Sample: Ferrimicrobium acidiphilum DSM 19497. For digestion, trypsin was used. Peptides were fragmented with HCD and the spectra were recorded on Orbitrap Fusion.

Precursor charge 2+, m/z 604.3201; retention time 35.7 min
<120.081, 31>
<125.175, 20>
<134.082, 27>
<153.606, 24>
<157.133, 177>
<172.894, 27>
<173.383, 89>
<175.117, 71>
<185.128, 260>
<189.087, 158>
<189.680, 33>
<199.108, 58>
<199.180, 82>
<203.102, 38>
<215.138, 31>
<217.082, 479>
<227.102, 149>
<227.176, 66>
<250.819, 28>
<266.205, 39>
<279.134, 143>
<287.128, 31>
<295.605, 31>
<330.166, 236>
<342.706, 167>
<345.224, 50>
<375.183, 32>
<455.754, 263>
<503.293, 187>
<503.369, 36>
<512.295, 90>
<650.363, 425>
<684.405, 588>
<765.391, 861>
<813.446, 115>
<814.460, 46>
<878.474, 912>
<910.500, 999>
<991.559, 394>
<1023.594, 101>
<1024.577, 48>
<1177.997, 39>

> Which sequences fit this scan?
SEILDFSQLR
Match probability: 99%

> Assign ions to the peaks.
878.474 y7, 765.391 y6, 217.082 b2, 650.363 y5, 991.559 y8, 330.166 b3, 503.293 y4, 189.087 a2, 199.180 int(IL-28), 175.117 y1, 227.176 int(IL), 120.081 immonium F

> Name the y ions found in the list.
y1, y4, y5, y6, y7 and y8.

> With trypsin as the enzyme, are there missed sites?
No site was missed.

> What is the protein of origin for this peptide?
NAD-specific glutamate dehydrogenase (gdhB, A0A0D8FYP6), residues 289 to 298.